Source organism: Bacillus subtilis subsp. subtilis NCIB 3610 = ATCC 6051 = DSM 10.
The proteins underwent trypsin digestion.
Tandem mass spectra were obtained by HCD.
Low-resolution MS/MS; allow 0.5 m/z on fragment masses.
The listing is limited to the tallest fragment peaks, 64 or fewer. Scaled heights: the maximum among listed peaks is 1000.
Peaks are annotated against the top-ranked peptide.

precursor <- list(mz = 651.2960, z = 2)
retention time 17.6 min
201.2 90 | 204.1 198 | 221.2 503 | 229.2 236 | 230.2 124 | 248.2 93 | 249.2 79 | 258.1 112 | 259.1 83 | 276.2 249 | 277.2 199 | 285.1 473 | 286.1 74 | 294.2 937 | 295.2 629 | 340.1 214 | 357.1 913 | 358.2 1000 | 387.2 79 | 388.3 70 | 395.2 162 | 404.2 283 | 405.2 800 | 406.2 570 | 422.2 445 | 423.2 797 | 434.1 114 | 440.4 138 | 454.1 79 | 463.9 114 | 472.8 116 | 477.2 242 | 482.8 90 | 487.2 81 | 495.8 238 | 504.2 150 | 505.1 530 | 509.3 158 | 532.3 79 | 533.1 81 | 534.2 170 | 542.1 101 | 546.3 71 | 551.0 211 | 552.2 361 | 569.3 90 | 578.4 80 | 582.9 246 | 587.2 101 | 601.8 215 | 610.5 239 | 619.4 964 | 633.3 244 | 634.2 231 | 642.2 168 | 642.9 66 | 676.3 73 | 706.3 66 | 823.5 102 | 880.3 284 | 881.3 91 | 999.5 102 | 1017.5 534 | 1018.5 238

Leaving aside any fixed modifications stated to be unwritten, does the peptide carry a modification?
Yes, the peptide carries oxidation on M2.

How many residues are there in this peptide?
Length: 11 residues.

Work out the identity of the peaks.
y2-H2O 276.2
b2 285.1
y2 294.2
y3 395.2
b3-H2O 404.2
b3 422.2
b8++ 454.1
y9++ 509.3
y4 532.3
b10++ 578.4
y10++ 582.9
y5 619.4
prec-H2O++ 642.2
y6 676.3
y7 823.5
y8 880.3
y8 M+1 881.3
y9 1017.5
y9 M+1 1018.5

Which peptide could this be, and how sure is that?
- HM(+15.99)HGFGSHTFK (0.99)

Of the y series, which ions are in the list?
y2, y3, y4, y5, y6, y7, y8, y9 and y10.

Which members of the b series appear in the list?
b2, b3, b8 and b10.